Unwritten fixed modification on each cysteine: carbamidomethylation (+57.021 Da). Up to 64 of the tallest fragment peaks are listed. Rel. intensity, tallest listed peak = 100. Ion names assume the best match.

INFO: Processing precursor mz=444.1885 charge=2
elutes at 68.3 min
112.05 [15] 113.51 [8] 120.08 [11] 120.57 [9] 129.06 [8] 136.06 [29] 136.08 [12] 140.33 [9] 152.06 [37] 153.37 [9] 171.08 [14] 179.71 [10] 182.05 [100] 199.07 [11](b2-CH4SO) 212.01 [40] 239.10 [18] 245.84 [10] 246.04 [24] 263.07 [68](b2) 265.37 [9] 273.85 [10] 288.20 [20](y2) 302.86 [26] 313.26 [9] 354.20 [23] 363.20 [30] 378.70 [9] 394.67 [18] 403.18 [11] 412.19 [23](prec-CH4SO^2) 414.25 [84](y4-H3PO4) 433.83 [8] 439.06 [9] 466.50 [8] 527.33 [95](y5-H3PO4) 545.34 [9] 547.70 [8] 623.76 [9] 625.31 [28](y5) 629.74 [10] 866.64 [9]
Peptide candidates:
* DM[Oxidation]LGS[Phospho]LR (99%)
Elemental formula: C32H59N10O15PS
Precursor error: +0.5 ppm
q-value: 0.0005
Protein: Cdc42 effector protein 4 (CDC42EP4, Q9H3Q1)
Location: 101-107
Taxon: Homo sapiens
Neutral mass: 886.362 Da
Residues the ladder does not order: D1-M2, L3-S5, L6-R7

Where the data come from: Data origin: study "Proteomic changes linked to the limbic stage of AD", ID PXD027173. Source species: Homo sapiens. Recorded for this sample: material: brain tissue, entorhinal cortex; clinical group: Alzheimer's disease (Braak stage III-IV); extract: Fe(III)-IMAC phosphopeptide enrichment. Digestion of the proteins employed trypsin. Which instrument and fragmentation? Q Exactive HF and HCD.